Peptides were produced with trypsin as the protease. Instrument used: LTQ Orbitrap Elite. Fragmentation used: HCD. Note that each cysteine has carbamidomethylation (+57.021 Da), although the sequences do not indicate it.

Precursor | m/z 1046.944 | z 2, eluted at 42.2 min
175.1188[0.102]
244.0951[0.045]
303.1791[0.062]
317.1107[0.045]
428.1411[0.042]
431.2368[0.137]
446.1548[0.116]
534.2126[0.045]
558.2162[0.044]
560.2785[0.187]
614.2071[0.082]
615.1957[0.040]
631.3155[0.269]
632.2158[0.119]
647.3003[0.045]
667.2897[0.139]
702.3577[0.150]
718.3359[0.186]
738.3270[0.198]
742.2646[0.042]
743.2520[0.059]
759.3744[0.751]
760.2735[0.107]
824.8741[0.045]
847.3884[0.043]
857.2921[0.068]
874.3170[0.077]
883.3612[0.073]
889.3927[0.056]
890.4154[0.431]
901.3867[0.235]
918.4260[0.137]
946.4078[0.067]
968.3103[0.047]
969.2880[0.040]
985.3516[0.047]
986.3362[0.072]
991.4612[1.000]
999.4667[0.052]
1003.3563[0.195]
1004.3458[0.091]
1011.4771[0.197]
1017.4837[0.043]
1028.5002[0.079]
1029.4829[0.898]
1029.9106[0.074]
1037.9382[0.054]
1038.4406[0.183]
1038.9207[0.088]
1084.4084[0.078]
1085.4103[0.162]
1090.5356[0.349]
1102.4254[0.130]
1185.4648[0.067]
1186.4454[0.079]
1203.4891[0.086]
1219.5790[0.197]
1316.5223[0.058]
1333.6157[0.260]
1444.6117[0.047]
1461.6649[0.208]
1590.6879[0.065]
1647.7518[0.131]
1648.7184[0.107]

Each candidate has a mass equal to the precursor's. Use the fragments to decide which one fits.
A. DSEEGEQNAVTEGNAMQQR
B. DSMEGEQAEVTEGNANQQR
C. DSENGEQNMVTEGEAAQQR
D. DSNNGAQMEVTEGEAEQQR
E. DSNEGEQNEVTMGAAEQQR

Answer E: DSNEGEQNEVTMGAAEQQR.

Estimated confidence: near certain, 99%
Peak labels:
mz,ion
175.1188,y1
244.0951,internal NE
303.1791,y2
317.1107,b3
428.1411,b4-H2O
431.2368,y3
446.1548,b4
560.2785,y4
614.2071,b6-H2O
615.1957,b6-NH3
631.3155,y5
632.2158,b6
702.3577,y6
742.2646,b7-H2O
743.2520,b7-NH3
759.3744,y7
760.2735,b7
857.2921,b8-NH3
874.3170,b8
890.4154,y8
985.3516,b9-H2O
986.3362,b9-NH3
991.4612,y9
1003.3563,b9
1037.9382,parent-H2O(2+)
1038.4406,parent-NH3(2+)
1084.4084,b10-H2O
1085.4103,b10-NH3
1090.5356,y10
1102.4254,b10
1185.4648,b11-H2O
1186.4454,b11-NH3
1203.4891,b11
1219.5790,y11
1316.5223,b12-H2O
1333.6157,y12
1461.6649,y13
1647.7518,y15